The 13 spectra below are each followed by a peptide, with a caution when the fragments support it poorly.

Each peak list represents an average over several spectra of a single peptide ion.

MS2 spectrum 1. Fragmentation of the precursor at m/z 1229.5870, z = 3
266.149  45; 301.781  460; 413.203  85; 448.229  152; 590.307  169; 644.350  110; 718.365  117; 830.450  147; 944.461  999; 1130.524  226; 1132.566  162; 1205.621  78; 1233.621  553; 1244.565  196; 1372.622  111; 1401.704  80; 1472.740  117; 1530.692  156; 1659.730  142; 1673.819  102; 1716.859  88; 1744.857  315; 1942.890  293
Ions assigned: 590.307 -> y5 | 718.365 -> y6 +Q | 944.461 -> y8 +PE | 1130.524 -> y10 +GE | 1244.565 -> y11 +N | 1372.622 -> y12 +Q | 1530.692 -> y14 +SA | 1659.730 -> y15 +E | 1942.890 -> y18 +PSV | 448.229 -> b4 | 644.350 -> b6 +PV | 830.450 -> b8 +SV | 1132.566 -> b12 | 1233.621 -> b13 +T | 1401.704 -> b15 +PA | 1472.740 -> b16 +A | 1673.819 -> b18 +SN | 1744.857 -> b19 +A | 1205.621 -> a13 | 1716.859 -> a19 | 413.203 -> internal PSVE
Likeliest peptide: RAGYPVSVSSGATPAASNAPSVESAQNGEPEQGNMLR
Conf.: 90%
Modified residues: none

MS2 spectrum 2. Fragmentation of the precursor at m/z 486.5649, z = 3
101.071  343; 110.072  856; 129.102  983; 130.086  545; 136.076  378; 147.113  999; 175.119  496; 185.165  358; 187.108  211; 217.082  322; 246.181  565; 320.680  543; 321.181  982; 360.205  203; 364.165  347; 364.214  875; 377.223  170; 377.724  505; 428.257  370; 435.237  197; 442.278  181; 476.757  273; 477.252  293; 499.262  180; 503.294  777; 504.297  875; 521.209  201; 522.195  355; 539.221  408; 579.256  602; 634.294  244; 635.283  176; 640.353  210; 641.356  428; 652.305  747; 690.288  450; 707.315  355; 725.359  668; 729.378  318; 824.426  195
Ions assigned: 147.113 -> y1 +K | 364.165 -> y3 +GC(cam) | 579.256 -> y5 +SQ | 707.315 -> y6 +Q | 539.221 -> b5 | 652.305 -> b6 +L | 129.102 -> y1-H2O | 130.086 -> y1-NH3 | 690.288 -> y6-NH3 | 521.209 -> b5-H2O | 522.195 -> b5-NH3 | 634.294 -> b6-H2O | 635.283 -> b6-NH3 | 101.071 -> a1 | 428.257 -> internal LVQS | 110.072 -> Imm-H
Likeliest peptide: QHSDALVQSQGC(cam)K
Conf.: 99%
Modified residues: carbamidomethylation on C12

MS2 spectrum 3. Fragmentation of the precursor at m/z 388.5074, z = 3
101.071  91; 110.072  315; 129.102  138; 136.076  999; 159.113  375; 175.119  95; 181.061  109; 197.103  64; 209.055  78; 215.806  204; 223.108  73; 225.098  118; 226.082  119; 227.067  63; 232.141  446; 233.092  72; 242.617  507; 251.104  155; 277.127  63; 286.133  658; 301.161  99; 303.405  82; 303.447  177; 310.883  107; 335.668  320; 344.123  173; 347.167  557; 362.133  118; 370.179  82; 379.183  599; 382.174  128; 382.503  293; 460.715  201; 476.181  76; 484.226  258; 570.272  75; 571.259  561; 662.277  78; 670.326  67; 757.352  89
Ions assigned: 175.119 -> y1 +R | 232.141 -> y2 +G | 347.167 -> y3 +N(deam) | 484.226 -> y4 +H | 242.617 -> y4^2 | 571.259 -> y5 +S | 286.133 -> y5^2 | 670.326 -> y6 +V | 335.668 -> y6^2 | 757.352 -> y7 +S | 379.183 -> y7^2 | 460.715 -> y8^2 +Y | 277.127 -> y5-H2O^2 | 370.179 -> y7-H2O^2 | 226.082 -> b2-H2O | 227.067 -> b2-NH3 | 476.181 -> b4-H2O | 662.277 -> b6-H2O | 101.071 -> a1 | 382.503 -> prec-H2O^3 | 197.103 -> internal SH-CO | 223.108 -> internal YS-CO | 225.098 -> internal SH | 233.092 -> internal YS-H2O | 251.104 -> internal YS | 110.072 -> Imm-H | 136.076 -> Imm-Y
Likeliest peptide: QN(deam)YSVSHN(deam)GR
Conf.: 99%
Modified residues: deamidation on N2 and deamidation on N8

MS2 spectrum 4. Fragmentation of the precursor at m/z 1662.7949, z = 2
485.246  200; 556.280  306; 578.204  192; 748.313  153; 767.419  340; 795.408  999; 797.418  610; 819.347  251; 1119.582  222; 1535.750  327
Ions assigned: 578.204 -> y6 | 748.313 -> y8 +GL | 819.347 -> y9 +A | 485.246 -> b5 | 556.280 -> b6 +A | 795.408 -> b9 +PAA | 1119.582 -> b12 +PQV | 1535.750 -> b16 | 767.419 -> a9
Likeliest peptide: RAAGEAPAAPQVTAEDASASLAELLN(deam)AGLGGSDNE
Conf.: 55%
Could also be: another sequence or form, probability 45%

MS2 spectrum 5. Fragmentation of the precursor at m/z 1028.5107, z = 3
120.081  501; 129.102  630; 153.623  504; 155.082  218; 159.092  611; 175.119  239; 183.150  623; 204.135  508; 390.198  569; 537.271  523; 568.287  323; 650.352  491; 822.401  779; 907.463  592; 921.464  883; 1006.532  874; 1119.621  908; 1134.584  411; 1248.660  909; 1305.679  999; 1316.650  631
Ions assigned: 204.135 -> y2 +GK | 390.198 -> y4 +GE | 537.271 -> y5 +F | 650.352 -> y6 +L | 822.401 -> y8 +GD | 921.464 -> y9 +V | 1134.584 -> y11 +NV | 568.287 -> b5 | 907.463 -> b8 +PIE | 1006.532 -> b9 +V | 1119.621 -> b10 +I | 1248.660 -> b11 +E | 1305.679 -> b12 +G | 129.102 -> y1-H2O | 155.082 -> internal GP | 120.081 -> Imm-F
Likeliest peptide: Q(pyro)QATRPIEVIEGPLMDGMNVVGDLFGEGK
Conf.: 90%
Modified residues: cyclisation to pyroglutamate on Q1

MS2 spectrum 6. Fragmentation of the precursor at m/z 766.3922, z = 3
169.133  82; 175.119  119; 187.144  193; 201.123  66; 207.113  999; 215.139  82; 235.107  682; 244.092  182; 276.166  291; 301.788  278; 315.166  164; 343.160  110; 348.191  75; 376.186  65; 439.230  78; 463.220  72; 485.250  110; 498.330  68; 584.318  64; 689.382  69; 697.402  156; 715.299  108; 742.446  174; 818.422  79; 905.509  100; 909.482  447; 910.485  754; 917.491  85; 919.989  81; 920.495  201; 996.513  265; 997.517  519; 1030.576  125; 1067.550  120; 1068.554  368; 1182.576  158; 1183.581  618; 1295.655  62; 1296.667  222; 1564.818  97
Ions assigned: 689.382 -> y7 | 818.422 -> y8 +E | 917.491 -> y9 +V | 1030.576 -> y10 +L | 715.299 -> b7 | 201.123 -> y2-NH3
Likeliest peptide: QTDANGQPVN(deam)QILVEAATDIAK
Conf.: 40%
Could also be: QTDAN(deam)GQPVNQILVEAATDIAK, probability 20%; another sequence or form, probability 40%

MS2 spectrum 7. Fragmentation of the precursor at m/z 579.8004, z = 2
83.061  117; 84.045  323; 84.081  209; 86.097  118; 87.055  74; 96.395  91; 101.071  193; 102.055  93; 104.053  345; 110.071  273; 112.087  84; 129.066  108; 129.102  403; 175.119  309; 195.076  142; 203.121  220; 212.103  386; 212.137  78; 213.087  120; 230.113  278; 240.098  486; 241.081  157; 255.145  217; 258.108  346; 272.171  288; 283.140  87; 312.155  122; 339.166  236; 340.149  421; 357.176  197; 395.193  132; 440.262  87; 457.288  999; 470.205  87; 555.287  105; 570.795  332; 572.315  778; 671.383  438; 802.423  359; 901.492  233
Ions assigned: 175.119 -> y1 +R | 272.171 -> y2 +P | 457.288 -> y4 +GK | 572.315 -> y5 +N(deam) | 671.383 -> y6 +V | 802.423 -> y7 +M | 901.492 -> y8 +V | 258.108 -> b2 +QE | 357.176 -> b3 +V | 255.145 -> y2-NH3 | 440.262 -> y4-NH3 | 555.287 -> y5-NH3 | 240.098 -> b2-H2O | 241.081 -> b2-NH3 | 339.166 -> b3-H2O | 340.149 -> b3-NH3 | 470.205 -> b4-H2O | 101.071 -> a1 | 230.113 -> a2 | 570.795 -> prec-H2O^2 | 84.045 -> Imm-E-H2O | 84.081 -> Imm-K-NH3 | 102.055 -> Imm-E | 104.053 -> Imm-M | 112.087 -> Imm-R-NH3
Likeliest peptide: QEVMVN(deam)GKPR
Conf.: 99%
Modified residues: deamidation on N6

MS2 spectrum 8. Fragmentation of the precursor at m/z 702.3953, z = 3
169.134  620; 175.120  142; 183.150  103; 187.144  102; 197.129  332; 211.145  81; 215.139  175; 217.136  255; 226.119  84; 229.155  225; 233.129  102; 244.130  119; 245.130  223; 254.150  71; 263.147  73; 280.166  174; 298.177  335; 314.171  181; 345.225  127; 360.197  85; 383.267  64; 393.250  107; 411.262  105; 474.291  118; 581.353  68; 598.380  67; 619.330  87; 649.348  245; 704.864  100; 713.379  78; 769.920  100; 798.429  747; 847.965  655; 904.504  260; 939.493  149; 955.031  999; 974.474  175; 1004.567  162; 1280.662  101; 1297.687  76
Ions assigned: 175.120 -> y1 +R | 598.380 -> y5 | 1297.687 -> y12 | 649.348 -> y12^2 | 713.379 -> y13^2 +Q | 769.920 -> y14^2 +L | 798.429 -> y15^2 +G | 847.965 -> y16^2 +V | 904.504 -> y17^2 +I | 955.031 -> y18^2 +T | 1004.567 -> y19^2 +V | 197.129 -> b2 +PV | 298.177 -> b3 +T | 411.262 -> b4 +I | 581.353 -> y5-NH3 | 1280.662 -> y12-NH3 | 704.864 -> y13-NH3^2 | 280.166 -> b3-H2O | 393.250 -> b4-H2O | 169.134 -> a2 | 383.267 -> a4 | 183.150 -> internal IP-CO | 187.144 -> internal TI-CO | 211.145 -> internal IP | 215.139 -> internal TI | 226.119 -> internal QP
Likeliest peptide: PVTIVGLQPEEGSSIPGIRR
Conf.: 99%
Modified residues: none

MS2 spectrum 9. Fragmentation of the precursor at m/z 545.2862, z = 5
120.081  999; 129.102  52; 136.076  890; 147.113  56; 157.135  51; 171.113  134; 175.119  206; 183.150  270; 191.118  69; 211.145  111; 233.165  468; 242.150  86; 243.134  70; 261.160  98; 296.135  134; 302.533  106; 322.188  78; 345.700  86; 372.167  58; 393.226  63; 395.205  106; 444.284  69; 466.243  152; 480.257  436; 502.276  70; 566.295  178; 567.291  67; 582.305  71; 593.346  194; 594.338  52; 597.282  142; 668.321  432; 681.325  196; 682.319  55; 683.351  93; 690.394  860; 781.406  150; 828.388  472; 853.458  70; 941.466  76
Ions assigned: 175.119 -> y1 +R | 322.188 -> y2 +F | 393.226 -> y3 +A | 480.257 -> y4 +S | 593.346 -> y5 +L | 690.394 -> y6 +P | 345.700 -> y6^2 | 853.458 -> y7 +Y | 211.145 -> b2 +PL | 183.150 -> a2 | 171.113 -> internal VA | 233.165 -> internal LF-CO | 243.134 -> internal EL | 261.160 -> internal LF | 296.135 -> internal SAH | 395.205 -> internal SAHV | 120.081 -> Imm-F | 136.076 -> Imm-Y
Likeliest peptide: PLFTTDELRSAHVAM(ox)ALYPLSAFR
Conf.: 90%
Modified residues: oxidation on M15

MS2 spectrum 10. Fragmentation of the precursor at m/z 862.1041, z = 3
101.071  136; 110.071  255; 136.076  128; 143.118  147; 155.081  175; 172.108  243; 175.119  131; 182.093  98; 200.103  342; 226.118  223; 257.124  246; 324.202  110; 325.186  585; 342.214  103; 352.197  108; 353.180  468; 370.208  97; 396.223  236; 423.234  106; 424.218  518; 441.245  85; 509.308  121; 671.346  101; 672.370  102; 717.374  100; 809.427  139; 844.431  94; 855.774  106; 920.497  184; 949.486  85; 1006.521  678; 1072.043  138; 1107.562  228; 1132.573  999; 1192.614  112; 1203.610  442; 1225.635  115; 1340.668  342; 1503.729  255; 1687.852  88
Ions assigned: 175.119 -> y1 +R | 920.497 -> y9 | 1132.573 -> y11 +PD | 1203.610 -> y12 +A | 1340.668 -> y13 +H | 1503.729 -> y14 +Y | 1687.852 -> y16 +AI | 844.431 -> y16^2 | 200.103 -> b2 +QA | 257.124 -> b3 +G | 370.208 -> b4 +I | 441.245 -> b5 +A | 949.486 -> y18-H2O^2 | 182.093 -> b2-H2O | 352.197 -> b4-H2O | 353.180 -> b4-NH3 | 423.234 -> b5-H2O | 424.218 -> b5-NH3 | 101.071 -> a1 | 172.108 -> a2 | 342.214 -> a4 | 110.071 -> Imm-H | 136.076 -> Imm-Y
Likeliest peptide: QAGIAMPQ(deam)VAIYHAPDINAFATGAR
Conf.: 75%
Could also be: Q(deam)AGIAMPQVAIYHAPDINAFATGAR, probability 15%

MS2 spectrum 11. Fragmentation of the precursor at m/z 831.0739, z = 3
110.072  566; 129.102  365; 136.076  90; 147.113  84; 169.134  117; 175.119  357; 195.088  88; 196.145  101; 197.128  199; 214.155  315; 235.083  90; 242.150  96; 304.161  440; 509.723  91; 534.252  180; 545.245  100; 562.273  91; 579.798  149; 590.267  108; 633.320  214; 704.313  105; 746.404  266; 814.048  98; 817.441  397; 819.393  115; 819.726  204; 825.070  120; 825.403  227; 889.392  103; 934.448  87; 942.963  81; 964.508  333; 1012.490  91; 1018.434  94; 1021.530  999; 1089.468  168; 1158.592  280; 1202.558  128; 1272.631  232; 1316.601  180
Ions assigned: 175.119 -> y1 +R | 304.161 -> y2 +E | 534.252 -> y4 +TE | 633.320 -> y5 +V | 746.404 -> y6 +L | 817.441 -> y7 +A | 964.508 -> y8 +F | 1021.530 -> y9 +G | 1158.592 -> y10 +H | 579.798 -> y10^2 | 1272.631 -> y11 +N | 942.963 -> y17^2 | 242.150 -> b2 +QI | 934.448 -> y17-NH3^2 | 590.267 -> b5-NH3 | 704.313 -> b6-NH3 | 889.392 -> b8-NH3 | 1018.434 -> b9-NH3 | 509.723 -> b9-NH3^2 | 1089.468 -> b10-NH3 | 1202.558 -> b11-NH3 | 1316.601 -> b12-NH3 | 214.155 -> a2 | 825.070 -> prec-H2O^3 | 825.403 -> prec-NH3^3 | 195.088 -> internal HG | 110.072 -> Imm-H
Likeliest peptide: QINNHNANEAINHGFALVTEER
Conf.: 99%
Modified residues: none

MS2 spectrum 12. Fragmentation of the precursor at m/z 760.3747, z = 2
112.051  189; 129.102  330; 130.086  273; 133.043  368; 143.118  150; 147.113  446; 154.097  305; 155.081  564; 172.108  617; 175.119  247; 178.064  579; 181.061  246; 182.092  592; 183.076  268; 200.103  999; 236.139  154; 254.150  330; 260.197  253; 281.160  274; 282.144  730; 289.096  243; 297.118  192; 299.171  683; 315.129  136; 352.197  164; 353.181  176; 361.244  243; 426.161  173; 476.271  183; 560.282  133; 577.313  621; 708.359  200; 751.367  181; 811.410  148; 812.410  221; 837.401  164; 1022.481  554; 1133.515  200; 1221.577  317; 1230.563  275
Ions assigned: 147.113 -> y1 +K | 260.197 -> y2 +L | 361.244 -> y3 +T | 476.271 -> y4 +D | 577.313 -> y5 +T | 708.359 -> y6 +M | 837.401 -> y7 +E | 1022.481 -> y9 +GQ | 1221.577 -> y11 +AQ | 200.103 -> b2 +QA | 299.171 -> b3 +V | 129.102 -> y1-H2O | 130.086 -> y1-NH3 | 1133.515 -> y10-NH3 | 182.092 -> b2-H2O | 183.076 -> b2-NH3 | 281.160 -> b3-H2O | 282.144 -> b3-NH3 | 352.197 -> b4-H2O | 353.181 -> b4-NH3 | 172.108 -> a2 | 751.367 -> prec-H2O^2 | 297.118 -> internal GQE-H2O | 315.129 -> internal GQE
Likeliest peptide: QAVAQGQEMTDTLK
Conf.: 99%
Modified residues: none

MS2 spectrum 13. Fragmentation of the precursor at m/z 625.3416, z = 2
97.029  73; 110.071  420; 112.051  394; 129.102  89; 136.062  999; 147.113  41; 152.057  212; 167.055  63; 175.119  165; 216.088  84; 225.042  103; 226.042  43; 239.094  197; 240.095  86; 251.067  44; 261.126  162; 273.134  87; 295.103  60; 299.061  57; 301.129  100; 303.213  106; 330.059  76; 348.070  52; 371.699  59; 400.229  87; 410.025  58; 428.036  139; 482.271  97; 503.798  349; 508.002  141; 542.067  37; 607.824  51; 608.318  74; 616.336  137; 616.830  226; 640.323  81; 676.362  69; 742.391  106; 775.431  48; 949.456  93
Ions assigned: 175.119 -> y1 +R | 400.229 -> y3 +PQ | 503.798 -> y8^2 | 775.431 -> y6-NH3 | 676.362 -> b6-H2O | 616.336 -> prec-H2O^2 | 616.830 -> prec-NH3^2 | 110.071 -> Imm-H
Likeliest peptide: QDTIVHRPQR
Conf.: 90%
Modified residues: none

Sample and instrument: The biological material was derived from Escherichia coli. The fragmentation method was HCD.